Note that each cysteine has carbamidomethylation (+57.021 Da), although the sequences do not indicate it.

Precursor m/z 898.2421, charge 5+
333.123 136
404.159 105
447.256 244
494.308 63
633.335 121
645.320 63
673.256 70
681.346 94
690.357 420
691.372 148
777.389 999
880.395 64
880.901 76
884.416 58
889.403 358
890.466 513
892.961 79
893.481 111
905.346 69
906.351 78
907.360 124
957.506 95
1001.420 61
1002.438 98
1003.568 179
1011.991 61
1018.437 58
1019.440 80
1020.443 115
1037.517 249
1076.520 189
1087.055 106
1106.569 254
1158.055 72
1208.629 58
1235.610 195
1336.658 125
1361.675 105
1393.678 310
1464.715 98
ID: VPTSHTRNPEEIPFTSTGAEYVCESTGAFLTEEKVQPHLK (confidence 60%); else anything else (confidence 40%)
Neutral mass: 4486.174 Da
Ion assignments: 494.308: y4 | 681.346: b12(2+) | 957.506: y17(2+) | 1011.991: b19(2+) | 1037.517: y18(2+) | 1076.520: b20(2+) | 1087.055: y19(2+) | 1158.055: b21(2+) | 1361.675: b12

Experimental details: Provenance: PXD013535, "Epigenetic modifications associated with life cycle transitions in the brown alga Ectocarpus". Sample species: Ectocarpus siliculosus. The sample: strain: Ec32; material: histones from isolated nuclei; extract: acid-extracted histones, SDS-PAGE gel band, protease digest. Proteolysis was carried out with trypsin. Measured on Q Exactive HF-X (HCD).